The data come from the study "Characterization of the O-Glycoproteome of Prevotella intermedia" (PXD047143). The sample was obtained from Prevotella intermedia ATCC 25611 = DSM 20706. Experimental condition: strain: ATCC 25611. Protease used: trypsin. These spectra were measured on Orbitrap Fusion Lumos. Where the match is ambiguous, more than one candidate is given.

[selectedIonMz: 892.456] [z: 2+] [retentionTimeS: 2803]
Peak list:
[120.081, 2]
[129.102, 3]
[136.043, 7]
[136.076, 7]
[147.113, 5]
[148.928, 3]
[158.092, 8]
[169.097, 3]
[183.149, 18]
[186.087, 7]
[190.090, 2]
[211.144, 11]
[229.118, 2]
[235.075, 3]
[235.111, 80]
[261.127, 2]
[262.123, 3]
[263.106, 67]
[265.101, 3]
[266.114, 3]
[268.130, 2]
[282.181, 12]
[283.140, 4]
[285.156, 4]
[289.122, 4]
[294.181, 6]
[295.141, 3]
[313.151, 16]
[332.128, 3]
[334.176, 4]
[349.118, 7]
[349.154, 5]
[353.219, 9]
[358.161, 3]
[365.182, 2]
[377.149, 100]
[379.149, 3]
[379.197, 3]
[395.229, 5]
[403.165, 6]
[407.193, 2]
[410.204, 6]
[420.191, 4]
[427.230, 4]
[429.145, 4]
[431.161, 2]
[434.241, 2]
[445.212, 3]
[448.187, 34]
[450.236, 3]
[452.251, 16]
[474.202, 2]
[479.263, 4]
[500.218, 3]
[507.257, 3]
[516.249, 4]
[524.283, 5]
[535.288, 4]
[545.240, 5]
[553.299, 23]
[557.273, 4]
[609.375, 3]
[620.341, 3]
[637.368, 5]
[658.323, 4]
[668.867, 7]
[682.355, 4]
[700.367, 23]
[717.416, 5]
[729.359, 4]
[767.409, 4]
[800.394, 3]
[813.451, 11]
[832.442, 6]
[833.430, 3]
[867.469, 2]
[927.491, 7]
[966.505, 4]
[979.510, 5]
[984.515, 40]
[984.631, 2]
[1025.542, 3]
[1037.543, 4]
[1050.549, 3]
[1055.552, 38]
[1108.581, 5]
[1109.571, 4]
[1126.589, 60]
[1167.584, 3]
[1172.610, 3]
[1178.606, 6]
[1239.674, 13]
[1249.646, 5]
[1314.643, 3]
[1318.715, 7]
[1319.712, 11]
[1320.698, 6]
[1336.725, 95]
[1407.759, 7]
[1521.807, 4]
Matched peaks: {"y(1) +K": 147.11, "y(2) +F": 294.18, "y(3) +T": 395.23, "y(4) +G": 452.25, "y(5) +T": 553.30, "y(6) +F": 700.37, "y(7) +L": 813.45, "y(8) +N": 927.49, "y(9) +G": 984.52, "y(10) +A": 1055.55, "y(11) +A": 1126.59, "y(12) +I": 1239.67, "y(12)²⁺": 620.34, "y(13) +P": 1336.73, "y(13)²⁺": 668.87, "y(14) +A": 1407.76, "y(15) +N": 1521.81, "b(2) +M[Dioxidation]V": 263.11, "b(3) +N": 377.15, "b(4) +A": 448.19, "b(5) +P": 545.24, "b(6) +I": 658.32, "b(7) +A": 729.36, "b(8) +A": 800.39, "y(1)-H2O": 129.10, "y(4)-H2O": 434.24, "y(5)-H2O": 535.29, "y(6)-H2O": 682.36, "y(9)-H2O": 966.51, "y(10)-H2O": 1037.54, "y(11)-H2O": 1108.58, "y(11)-NH3": 1109.57, "y(13)-H2O": 1318.72, "y(13)-NH3": 1319.71, "b(4)-NH3": 431.16, "b(13)-H2O": 1314.64, "a(1)": 136.04, "a(2)": 235.11, "a(3)": 349.15, "a(4)": 420.19, "NA-CO internal": 158.09, "AP internal": 169.10, "PI-CO internal": 183.15, "NA internal": 186.09, "PI internal": 211.14, "API internal": 282.18, "NAP internal": 283.14, "VNA internal": 285.16, "APIA internal": 353.22, "FTGT internal": 407.19, "PIAAGN internal": 524.28, "Imm-F": 120.08}
Peptide matches: {"M[Dioxidation]VNAPIAAGNLFTGTFK": 0.85}
Share of listed intensity explained: 81%; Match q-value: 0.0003; Precursor neutral mass: 1782.897 Da